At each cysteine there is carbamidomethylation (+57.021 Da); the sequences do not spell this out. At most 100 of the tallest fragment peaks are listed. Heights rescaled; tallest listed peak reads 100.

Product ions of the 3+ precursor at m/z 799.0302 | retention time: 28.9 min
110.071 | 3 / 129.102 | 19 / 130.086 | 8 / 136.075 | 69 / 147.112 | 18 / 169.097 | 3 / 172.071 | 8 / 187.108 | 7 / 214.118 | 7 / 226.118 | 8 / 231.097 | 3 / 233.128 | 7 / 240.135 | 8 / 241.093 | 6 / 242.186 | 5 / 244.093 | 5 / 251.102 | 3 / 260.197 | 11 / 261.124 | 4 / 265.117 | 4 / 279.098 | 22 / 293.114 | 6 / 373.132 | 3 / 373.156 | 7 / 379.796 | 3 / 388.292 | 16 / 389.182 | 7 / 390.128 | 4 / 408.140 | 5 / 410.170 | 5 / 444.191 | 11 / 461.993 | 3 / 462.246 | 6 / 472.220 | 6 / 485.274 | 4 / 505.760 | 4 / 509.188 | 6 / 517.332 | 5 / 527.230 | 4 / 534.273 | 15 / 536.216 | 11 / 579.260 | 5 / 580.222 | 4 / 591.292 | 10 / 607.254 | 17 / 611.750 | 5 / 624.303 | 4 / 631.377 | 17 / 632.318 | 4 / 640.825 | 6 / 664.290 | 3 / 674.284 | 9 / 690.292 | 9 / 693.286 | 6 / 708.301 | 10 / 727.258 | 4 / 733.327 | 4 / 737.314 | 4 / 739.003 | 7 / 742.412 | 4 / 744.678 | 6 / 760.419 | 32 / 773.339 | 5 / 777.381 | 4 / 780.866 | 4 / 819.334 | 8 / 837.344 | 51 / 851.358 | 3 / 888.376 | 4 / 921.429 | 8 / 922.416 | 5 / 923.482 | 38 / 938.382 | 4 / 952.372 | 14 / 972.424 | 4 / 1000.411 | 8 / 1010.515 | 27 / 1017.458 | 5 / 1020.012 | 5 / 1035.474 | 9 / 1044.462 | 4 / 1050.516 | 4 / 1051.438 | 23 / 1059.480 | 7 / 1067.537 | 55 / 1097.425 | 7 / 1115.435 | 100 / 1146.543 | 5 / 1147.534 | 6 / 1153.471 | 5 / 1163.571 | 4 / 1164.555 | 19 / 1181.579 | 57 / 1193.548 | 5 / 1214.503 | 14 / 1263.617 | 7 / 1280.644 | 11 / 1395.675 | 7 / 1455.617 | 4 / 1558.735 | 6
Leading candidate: YPQM(ox)ATEYDVNGSYENEKIK
P(correct): 80%
Other contenders: PYQM(ox)ATEYDVNGSYENEKIK 20%
Two adjacent residues could be the other way round.
Neutral mass: 2394.069 Da
Ions assigned (best match): 129.102 -> y1-H2O, 130.086 -> y1-NH3, 136.075 -> Y immonium, 147.112 -> y1, 172.071 -> internal-NG, 214.118 -> internal-VN, 226.118 -> internal-PQ, 231.097 -> internal-TE, 233.128 -> a2, 242.186 -> y2-H2O, 244.093 -> internal-EN, 251.102 -> internal-SY, 260.197 -> y2, 261.124 -> b2, 265.117 -> internal-EY-CO, 279.098 -> internal-YD, 293.114 -> internal-EY, 373.156 -> internal-PQM(ox), 388.292 -> y3, 389.182 -> b3, 390.128 -> internal-EYD-H2O, 408.140 -> internal-EYD, 444.191 -> internal-PQM(ox)A, 462.246 -> y7++, 472.220 -> b4-CH4SO, 485.274 -> internal-NEKI, 505.760 -> y8++, 509.188 -> internal-TEYD, 517.332 -> y4, 534.273 -> y9++, 536.216 -> b4, 579.260 -> a5, 591.292 -> y10++, 607.254 -> b5, 631.377 -> y5, 632.318 -> y11-NH3++, 640.825 -> y11++, 674.284 -> internal-PQM(ox)ATE, 690.292 -> b6-H2O, 708.301 -> b6, 742.412 -> y6-H2O, 744.678 -> y19+++, 760.419 -> y6, 819.334 -> b7-H2O, 837.344 -> b7, 921.429 -> y16-H2O++, 923.482 -> y7, 1000.411 -> b8, 1010.515 -> y8, 1050.516 -> y9-NH3, 1051.438 -> b9-CH4SO, 1067.537 -> y9, 1097.425 -> b9-H2O, 1115.435 -> b9, 1163.571 -> y10-H2O, 1164.555 -> y10-NH3, 1181.579 -> y10, 1214.503 -> b10, 1263.617 -> y11-NH3, 1280.644 -> y11, 1395.675 -> y12, 1558.735 -> y13

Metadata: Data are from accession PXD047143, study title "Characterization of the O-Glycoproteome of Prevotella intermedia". The sample comes from Prevotella intermedia ATCC 25611 = DSM 20706. Sample details: strain: ATCC 25611. Proteins were subjected to digestion with trypsin. Instrument for these spectra: Orbitrap Fusion Lumos.